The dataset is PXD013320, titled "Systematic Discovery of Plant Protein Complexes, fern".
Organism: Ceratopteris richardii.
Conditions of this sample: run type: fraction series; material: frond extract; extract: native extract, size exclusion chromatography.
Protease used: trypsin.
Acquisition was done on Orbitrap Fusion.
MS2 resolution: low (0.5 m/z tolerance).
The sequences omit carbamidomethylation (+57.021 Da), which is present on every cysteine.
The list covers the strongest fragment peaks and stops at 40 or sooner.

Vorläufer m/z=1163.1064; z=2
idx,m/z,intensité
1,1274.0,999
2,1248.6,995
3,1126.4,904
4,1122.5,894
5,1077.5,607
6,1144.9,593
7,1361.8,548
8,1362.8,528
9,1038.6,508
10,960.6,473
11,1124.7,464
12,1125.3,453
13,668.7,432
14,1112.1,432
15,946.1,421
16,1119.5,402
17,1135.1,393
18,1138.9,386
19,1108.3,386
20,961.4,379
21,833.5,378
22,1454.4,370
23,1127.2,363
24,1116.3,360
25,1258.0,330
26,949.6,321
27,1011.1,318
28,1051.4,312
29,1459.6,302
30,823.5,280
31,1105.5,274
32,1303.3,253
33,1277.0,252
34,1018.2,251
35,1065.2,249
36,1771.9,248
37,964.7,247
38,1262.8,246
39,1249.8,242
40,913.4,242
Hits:
1. LAMQEFMILPIGASSFTEALR [0.60]
2. other [0.40]
Assigned peaks:
m/z 823.5: y7
m/z 1038.6: y10 +GAS
m/z 1248.6: y12 +PI
m/z 1361.8: y13 +L
m/z 964.7: b8
m/z 1077.5: b9 +L
m/z 1362.8: y13 13C